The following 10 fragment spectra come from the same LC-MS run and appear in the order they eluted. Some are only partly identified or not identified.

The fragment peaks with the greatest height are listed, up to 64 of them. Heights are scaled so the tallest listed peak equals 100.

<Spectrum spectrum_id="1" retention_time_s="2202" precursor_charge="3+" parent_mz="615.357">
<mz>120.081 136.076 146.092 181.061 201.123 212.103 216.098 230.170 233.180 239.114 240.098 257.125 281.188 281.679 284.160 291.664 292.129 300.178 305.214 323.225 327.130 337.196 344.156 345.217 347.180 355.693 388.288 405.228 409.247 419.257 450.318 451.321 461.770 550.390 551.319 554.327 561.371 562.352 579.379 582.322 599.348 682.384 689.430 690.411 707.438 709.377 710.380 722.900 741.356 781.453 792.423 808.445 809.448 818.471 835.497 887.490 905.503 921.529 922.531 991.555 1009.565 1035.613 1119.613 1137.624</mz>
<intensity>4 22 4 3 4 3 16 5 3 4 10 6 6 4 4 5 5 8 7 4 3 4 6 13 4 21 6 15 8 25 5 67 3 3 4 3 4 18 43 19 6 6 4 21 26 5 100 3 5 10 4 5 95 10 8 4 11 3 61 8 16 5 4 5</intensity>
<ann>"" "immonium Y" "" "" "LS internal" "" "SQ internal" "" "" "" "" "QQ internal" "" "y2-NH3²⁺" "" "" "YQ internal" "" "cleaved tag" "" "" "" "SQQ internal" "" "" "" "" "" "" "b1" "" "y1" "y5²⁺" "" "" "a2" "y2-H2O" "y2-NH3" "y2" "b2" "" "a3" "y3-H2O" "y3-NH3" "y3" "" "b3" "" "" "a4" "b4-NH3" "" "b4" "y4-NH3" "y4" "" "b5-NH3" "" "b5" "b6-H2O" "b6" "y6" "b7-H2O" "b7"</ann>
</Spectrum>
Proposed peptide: (tmtpro)-NYQVLSQQQK(tmtpro), 0.99

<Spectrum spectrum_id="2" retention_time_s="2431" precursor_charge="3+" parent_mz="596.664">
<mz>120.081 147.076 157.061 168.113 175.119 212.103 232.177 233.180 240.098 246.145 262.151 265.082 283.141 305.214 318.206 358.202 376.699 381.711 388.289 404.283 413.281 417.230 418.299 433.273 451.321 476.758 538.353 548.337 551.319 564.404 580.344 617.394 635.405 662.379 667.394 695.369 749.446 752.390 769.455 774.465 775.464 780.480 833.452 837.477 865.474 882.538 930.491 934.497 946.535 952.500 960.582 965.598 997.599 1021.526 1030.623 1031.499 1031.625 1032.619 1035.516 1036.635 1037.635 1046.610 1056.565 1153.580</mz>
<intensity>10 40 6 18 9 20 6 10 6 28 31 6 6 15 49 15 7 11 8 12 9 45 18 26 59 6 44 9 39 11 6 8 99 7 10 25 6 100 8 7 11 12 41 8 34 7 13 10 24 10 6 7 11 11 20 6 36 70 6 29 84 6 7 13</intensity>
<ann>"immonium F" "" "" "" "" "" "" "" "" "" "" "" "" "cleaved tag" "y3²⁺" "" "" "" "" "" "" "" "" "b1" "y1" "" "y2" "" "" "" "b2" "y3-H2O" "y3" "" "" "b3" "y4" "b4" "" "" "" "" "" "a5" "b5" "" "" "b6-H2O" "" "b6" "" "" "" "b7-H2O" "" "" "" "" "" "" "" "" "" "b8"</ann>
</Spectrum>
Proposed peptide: (tmtpro)-QFDGLSSNPSK(tmtpro), 0.99

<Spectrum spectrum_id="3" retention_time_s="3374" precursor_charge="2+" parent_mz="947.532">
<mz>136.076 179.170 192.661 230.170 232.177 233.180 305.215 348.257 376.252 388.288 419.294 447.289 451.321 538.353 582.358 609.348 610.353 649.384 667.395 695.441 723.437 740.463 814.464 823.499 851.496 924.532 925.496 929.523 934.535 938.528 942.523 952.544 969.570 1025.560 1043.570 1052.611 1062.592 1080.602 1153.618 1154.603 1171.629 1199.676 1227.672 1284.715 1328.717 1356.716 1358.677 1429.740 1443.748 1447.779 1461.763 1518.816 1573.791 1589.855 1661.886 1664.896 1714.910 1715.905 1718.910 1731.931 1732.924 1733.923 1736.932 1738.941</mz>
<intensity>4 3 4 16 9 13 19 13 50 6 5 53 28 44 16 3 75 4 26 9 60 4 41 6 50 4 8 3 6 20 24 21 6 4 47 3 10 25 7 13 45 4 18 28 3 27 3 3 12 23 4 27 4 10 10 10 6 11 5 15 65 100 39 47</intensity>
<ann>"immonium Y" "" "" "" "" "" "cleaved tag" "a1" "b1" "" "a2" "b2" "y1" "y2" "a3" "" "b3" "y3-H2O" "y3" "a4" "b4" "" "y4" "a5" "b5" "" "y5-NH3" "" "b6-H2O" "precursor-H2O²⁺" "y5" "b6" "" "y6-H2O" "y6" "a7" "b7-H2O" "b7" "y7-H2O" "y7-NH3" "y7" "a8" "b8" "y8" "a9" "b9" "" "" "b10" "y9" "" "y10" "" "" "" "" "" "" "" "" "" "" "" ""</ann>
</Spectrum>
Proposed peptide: (tmtpro)-AAYIQTQFESK(tmtpro), 0.99

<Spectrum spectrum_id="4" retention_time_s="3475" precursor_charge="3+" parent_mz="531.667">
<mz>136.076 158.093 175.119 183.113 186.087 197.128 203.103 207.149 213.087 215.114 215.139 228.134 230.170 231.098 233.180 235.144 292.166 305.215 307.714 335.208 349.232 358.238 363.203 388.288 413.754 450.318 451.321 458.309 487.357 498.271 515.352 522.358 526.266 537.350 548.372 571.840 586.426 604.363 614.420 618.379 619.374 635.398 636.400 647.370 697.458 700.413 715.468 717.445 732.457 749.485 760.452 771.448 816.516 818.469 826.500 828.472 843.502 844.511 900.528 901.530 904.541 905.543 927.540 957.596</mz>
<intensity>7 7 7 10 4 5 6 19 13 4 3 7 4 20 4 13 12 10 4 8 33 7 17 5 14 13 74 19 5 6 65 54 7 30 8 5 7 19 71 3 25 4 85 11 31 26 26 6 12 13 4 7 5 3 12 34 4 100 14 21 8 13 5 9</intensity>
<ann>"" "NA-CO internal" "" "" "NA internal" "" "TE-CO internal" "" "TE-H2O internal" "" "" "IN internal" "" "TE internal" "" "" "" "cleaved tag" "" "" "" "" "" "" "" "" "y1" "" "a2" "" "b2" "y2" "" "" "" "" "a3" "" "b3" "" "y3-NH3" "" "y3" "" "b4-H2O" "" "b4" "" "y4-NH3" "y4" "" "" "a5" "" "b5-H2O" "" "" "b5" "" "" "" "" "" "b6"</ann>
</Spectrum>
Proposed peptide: (tmtpro)-PLVTEINAK(tmtpro), 0.99

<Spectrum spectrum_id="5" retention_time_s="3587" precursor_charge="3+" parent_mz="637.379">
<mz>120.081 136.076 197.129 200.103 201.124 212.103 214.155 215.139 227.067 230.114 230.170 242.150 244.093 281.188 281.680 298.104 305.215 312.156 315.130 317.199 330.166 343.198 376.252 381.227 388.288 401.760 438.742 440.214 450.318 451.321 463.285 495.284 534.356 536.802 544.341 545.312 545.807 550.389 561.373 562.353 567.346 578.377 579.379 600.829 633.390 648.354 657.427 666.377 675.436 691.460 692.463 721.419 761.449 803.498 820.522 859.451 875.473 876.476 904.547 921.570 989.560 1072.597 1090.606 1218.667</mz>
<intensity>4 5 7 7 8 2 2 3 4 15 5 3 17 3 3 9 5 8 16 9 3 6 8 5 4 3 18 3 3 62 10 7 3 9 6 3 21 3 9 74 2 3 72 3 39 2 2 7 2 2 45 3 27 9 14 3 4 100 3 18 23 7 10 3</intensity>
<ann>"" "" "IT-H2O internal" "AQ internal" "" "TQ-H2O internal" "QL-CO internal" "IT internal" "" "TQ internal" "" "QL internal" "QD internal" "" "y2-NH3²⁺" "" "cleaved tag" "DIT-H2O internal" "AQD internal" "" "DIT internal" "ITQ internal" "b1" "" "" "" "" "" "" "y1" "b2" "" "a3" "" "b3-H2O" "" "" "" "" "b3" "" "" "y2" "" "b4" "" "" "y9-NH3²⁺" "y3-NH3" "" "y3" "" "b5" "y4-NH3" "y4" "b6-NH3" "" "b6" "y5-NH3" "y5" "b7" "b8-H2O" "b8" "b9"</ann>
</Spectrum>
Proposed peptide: (tmtpro)-ASVAQDITQLQK(tmtpro), 0.99

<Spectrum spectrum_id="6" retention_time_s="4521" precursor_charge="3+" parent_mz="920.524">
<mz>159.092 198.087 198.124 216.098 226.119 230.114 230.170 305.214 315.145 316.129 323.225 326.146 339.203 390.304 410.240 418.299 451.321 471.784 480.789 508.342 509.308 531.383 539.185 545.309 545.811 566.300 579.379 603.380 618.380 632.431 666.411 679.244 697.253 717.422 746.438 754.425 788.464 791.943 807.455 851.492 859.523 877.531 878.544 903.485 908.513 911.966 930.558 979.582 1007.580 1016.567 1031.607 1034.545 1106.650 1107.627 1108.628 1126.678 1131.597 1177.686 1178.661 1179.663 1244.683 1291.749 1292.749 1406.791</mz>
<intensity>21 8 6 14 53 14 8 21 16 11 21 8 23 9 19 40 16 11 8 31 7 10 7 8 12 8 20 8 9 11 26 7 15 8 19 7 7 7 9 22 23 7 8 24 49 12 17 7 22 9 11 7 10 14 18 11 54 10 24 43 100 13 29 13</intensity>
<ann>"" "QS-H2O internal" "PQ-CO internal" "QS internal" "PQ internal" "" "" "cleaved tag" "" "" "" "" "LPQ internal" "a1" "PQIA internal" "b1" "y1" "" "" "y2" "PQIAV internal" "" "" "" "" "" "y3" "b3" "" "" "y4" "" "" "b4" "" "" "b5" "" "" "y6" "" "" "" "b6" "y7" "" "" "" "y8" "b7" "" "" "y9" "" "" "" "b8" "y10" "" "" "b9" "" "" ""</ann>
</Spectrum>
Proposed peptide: (tmtpro)-IGQNADLDLPQIAVVGGQSAGK(tmtpro), 0.99

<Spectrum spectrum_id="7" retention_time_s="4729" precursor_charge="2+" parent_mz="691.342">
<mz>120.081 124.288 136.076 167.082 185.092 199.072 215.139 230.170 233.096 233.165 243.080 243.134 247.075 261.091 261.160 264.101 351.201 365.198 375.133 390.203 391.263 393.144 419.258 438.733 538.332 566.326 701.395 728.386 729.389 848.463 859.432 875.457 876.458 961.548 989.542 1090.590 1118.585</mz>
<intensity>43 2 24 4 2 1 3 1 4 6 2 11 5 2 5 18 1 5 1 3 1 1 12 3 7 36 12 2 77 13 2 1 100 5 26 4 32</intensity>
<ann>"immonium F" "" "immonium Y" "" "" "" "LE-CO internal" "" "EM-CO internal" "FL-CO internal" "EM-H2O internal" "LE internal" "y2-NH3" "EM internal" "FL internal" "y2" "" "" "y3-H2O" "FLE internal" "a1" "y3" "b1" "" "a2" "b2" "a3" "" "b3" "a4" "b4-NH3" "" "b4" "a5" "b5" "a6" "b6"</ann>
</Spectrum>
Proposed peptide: (tmtpro)-NFYFLEMN, 0.99

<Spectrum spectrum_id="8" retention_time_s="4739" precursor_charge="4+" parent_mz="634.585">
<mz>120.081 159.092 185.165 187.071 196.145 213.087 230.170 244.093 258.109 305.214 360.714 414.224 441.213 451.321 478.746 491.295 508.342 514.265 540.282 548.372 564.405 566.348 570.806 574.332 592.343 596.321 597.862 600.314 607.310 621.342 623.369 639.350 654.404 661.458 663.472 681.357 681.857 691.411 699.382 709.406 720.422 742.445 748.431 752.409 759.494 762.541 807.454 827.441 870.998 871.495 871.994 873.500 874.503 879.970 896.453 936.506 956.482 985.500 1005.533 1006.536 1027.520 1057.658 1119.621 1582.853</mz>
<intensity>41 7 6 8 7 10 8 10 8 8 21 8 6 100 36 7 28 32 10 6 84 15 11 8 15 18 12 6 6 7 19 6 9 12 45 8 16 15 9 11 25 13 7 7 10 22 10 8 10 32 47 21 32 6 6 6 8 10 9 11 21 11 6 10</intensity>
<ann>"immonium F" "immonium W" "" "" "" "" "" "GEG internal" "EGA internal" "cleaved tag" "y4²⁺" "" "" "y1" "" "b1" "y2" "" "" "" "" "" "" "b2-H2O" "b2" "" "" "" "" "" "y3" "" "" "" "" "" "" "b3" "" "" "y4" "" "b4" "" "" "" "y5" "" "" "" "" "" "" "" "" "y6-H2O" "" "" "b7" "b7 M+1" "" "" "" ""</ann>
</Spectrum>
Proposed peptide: (tmtpro)-WTVGEGALNEFAFSPDGK(tmtpro) isolated at M+2, 0.60; (tmtpro)-WTVGEGALN(deam)EFAFSPDGK(tmtpro) isolated at M+1, 0.35
The extra dalton could be deamidation or an isotope peak.

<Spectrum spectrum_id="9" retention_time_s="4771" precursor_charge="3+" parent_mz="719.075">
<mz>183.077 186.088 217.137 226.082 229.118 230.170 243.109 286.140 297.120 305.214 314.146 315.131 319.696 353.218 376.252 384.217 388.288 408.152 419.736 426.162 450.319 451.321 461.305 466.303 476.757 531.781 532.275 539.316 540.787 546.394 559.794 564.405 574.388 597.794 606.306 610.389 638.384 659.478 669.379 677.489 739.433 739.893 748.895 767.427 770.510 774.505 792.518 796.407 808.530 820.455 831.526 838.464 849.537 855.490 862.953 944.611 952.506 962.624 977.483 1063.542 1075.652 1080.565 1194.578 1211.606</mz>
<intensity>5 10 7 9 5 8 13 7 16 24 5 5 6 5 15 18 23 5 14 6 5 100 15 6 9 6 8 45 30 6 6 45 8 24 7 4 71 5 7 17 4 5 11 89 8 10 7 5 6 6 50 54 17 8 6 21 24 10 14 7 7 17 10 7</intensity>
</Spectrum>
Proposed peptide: no peptide assigned

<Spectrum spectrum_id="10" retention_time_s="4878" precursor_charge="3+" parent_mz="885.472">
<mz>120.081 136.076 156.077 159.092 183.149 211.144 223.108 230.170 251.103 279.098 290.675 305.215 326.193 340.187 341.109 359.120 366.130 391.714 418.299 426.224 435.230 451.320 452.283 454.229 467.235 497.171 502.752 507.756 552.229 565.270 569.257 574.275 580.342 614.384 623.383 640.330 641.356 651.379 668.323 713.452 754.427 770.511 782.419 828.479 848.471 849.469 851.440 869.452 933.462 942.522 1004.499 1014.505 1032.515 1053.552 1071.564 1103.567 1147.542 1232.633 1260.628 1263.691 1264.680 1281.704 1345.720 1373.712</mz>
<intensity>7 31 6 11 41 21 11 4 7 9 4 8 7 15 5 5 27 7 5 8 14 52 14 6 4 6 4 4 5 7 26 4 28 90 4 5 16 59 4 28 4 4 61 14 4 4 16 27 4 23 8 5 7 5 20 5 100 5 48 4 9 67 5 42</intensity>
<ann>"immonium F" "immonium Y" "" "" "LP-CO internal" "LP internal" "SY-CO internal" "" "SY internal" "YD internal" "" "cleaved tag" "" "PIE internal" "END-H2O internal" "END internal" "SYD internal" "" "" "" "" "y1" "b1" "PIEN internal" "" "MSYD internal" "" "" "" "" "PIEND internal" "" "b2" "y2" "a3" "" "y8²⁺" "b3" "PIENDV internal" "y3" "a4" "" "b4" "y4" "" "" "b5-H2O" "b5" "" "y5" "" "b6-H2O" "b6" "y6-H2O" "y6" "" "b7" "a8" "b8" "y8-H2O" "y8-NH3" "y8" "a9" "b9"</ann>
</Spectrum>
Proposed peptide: (tmtpro)-FQAMSYDLLPIENDVYK(tmtpro), 0.99

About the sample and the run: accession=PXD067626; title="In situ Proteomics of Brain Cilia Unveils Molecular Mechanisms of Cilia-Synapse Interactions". Taxon: Mus musculus. Proximity biotinylation with an Arl13b-TurboID knock-in mouse was used to map the proteome of primary cilia in brain and compare it with kidney cilia. Streptavidin-enriched biotinylated proteins from TurboID and control tissues were quantified by multiplexed TMTpro proteomics after high-pH fractionation. Recorded for this sample: extract: streptavidin-enriched biotinylated proteins; fraction: fraction 7. Digestion enzyme: trypsin. Fragmentation = HCD.